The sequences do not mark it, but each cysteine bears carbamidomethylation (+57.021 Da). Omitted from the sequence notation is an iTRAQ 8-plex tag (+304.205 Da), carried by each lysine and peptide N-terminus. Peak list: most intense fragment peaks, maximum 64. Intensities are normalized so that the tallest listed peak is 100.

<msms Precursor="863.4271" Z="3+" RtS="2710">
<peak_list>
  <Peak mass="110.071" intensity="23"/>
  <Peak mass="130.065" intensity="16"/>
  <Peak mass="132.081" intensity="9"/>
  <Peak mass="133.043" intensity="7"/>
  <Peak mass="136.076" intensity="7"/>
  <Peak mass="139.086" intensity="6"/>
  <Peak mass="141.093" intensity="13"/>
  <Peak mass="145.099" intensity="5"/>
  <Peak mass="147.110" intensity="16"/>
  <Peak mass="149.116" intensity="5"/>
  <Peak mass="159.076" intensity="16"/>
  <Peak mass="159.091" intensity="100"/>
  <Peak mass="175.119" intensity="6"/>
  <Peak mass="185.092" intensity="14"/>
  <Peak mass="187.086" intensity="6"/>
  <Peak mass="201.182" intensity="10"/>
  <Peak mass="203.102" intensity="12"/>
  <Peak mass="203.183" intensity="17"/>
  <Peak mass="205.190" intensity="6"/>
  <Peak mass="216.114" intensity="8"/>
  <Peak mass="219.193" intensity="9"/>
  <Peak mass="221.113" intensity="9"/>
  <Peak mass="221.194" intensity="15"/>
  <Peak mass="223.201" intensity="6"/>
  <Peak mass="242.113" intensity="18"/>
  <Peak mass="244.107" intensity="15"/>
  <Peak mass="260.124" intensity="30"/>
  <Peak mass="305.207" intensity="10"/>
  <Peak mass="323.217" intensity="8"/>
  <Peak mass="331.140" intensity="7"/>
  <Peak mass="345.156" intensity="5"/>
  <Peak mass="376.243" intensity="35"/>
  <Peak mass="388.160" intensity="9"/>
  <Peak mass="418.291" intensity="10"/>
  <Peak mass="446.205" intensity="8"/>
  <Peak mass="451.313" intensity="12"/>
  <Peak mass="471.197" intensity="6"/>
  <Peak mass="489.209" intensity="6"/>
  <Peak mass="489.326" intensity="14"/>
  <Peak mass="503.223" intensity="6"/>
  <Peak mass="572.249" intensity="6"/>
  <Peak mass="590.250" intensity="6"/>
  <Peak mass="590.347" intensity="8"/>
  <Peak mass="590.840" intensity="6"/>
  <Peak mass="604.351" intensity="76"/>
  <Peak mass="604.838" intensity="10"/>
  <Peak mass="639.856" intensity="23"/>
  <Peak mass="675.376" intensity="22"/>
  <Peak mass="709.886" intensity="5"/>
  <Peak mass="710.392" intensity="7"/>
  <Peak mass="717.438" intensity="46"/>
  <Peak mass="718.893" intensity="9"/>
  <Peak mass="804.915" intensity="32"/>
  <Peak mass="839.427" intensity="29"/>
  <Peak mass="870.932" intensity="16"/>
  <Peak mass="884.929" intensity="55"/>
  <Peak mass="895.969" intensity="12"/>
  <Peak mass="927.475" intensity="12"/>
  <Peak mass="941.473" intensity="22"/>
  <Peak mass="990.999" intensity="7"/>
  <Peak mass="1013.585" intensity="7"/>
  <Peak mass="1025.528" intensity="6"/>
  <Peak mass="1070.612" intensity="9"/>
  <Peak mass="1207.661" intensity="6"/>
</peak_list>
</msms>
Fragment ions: 221.113 = y2 +TT | 376.243 = b1 +A | 489.326 = b2 +I | 604.351 = b3 +D | 717.438 = b4 +I | 1013.585 = b7 +PAQ | 1070.612 = b8 +G | 1207.661 = b9 +H | 639.856 = b10²⁺ +A | 675.376 = b11²⁺ +A | 718.893 = b12²⁺ +S | 804.915 = b14²⁺ +GD | 884.929 = b15²⁺ +C | 941.473 = b16²⁺ +I | 990.999 = b17²⁺ +V | 203.102 = y2-H2O | 260.124 = y3-H2O | 446.205 = y4-H2O | 503.223 = y5-H2O | 590.250 = y6-H2O | 709.886 = b12-H2O²⁺ | 710.392 = b12-NH3²⁺ | 1025.528 = b18-H2O²⁺ | 159.076 = internal AS | 244.107 = internal GW | 331.140 = internal SGW | 345.156 = internal WGT | 388.160 = internal SGWG | 110.071 = Imm-H | 133.043 = Imm-C(cam) | 159.091 = Imm-W
Peptide call: AIDIPAQGHAASGDCIVSGWGTT (confidence 0.99)
PTMs: only the fixed ones
Theoretical neutral mass: 2587.2644 Da
Explained intensity: 65%
Cleavages seen: 15 of 22
Measured neutral mass: 2587.259 Da
Specificity: one end was not made by the enzyme

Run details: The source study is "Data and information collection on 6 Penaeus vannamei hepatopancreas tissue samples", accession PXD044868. The sample originates from Penaeus vannamei. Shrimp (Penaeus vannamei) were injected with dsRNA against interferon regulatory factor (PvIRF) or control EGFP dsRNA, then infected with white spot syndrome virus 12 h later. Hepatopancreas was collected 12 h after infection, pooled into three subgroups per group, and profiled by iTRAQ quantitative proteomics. Proteolysis was carried out with trypsin. MS instrument: Q Exactive HF.